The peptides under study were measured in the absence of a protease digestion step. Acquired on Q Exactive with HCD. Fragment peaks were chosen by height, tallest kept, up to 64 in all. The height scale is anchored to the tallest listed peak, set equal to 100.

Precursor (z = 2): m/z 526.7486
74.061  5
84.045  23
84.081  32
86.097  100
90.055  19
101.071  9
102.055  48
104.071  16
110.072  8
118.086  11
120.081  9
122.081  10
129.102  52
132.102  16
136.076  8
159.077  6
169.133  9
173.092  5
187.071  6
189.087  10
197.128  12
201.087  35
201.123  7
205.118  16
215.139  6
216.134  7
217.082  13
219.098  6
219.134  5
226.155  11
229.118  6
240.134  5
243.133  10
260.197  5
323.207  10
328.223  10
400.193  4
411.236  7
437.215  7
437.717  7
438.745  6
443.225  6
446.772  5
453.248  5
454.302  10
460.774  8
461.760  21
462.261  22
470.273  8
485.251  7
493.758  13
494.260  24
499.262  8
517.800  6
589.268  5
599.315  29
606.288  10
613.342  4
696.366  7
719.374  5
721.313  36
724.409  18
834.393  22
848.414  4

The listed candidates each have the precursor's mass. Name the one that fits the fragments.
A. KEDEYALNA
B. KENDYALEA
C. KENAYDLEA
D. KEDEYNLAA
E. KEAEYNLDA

Best fit: C

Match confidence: confident
Assignments:
- imm. L/I, 86.097
- imm. E, 102.055
- b6+, 721.313
- y2-H2O+, 201.087
- imm. K-NH3, 84.081
- imm. E-H2O, 84.045
- b7+, 834.393
- y1+, 90.055
- b5+, 606.288
- imm. Y, 136.076
- y2+, 219.098
- b4+, 443.225
- b2-H2O+, 240.134
- b5-NH3+, 589.268